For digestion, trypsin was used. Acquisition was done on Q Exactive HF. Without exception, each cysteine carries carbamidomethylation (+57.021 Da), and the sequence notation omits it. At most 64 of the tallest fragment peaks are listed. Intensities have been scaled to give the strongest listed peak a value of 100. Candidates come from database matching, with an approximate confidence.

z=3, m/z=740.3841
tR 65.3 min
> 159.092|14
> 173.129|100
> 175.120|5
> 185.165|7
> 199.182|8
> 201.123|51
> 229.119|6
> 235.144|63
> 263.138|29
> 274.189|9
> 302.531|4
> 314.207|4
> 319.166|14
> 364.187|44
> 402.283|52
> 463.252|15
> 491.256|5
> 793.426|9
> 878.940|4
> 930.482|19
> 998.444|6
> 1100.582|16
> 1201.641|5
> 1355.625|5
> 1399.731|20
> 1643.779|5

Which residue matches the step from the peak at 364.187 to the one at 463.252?
The residue mass of valine (V) is 99.068, which matches the gap of 99.065.

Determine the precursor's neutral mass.
2218.130 Da, found by subtracting 1.00728 from the m/z and multiplying the difference by 3.

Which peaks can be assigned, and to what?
{"y3 +VRK": 402.283, "y6 +FED": 793.426, "y7 +H": 930.482, "y9 +GL": 1100.582, "y10 +T": 1201.641, "y12 +PT": 1399.731, "y14 +DE": 1643.779, "y15^2 +L": 878.940, "b2 +SI": 201.123, "b3 +Y": 364.187, "b4 +V": 463.252, "a2": 173.129, "LD internal": 229.119, "YV-CO internal": 235.144, "YV internal": 263.138}

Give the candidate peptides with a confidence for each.
SIYVLDEPTTGLHFEDVRK
Conf.: confident, 99%

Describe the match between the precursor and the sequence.
Against the calculated m/z of 740.3829, the error is +1.6 ppm.

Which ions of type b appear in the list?
b2, b3 and b4.

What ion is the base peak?
m/z 173.129: a2, the first 2 residues (SI), charge 1+, minus CO.